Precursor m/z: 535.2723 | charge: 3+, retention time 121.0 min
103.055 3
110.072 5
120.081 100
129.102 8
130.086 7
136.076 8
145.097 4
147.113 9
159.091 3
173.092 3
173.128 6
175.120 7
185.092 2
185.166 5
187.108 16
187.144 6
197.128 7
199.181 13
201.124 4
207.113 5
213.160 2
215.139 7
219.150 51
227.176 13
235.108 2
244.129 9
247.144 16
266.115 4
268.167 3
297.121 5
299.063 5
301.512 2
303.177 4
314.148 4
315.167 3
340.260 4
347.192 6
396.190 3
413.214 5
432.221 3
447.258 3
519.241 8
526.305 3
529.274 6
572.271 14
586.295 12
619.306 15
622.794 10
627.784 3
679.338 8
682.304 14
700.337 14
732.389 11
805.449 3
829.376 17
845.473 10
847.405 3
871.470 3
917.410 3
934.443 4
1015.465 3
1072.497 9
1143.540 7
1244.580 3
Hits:
- FVLTAGK[+58.0055]FYGDAEK, likely
Annotation:
* 120.08 = imm. F
* 219.15 = a2
* 829.38 = y7
* 247.14 = b2
* 572.27 = y10++
* 682.30 = y6
* 622.79 = y11++
* 1072.50 = y9
* 244.13 = internal-GK[+58.0055]
* 147.11 = y1
* 129.10 = y1-H2O
* 519.24 = y5
* 136.08 = imm. Y
* 679.34 = y12++
* 197.13 = internal-LT-H2O
* 215.14 = internal-LT
* 1143.54 = y10
* 130.09 = y1-NH3
* 529.27 = parent-H2O+++
* 187.14 = internal-LT-CO
* 347.19 = y3
* 185.17 = internal-VL-CO
* 145.10 = internal-TA-CO
* 173.09 = internal-TA
* 315.17 = internal-AGK[+58.0055]
* 1244.58 = y11
* 1015.47 = y8
* 213.16 = internal-VL

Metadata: Peptides were generated by digestion with trypsin. The peptide ions were fragmented by HCD; the mass spectrometer was Q Exactive.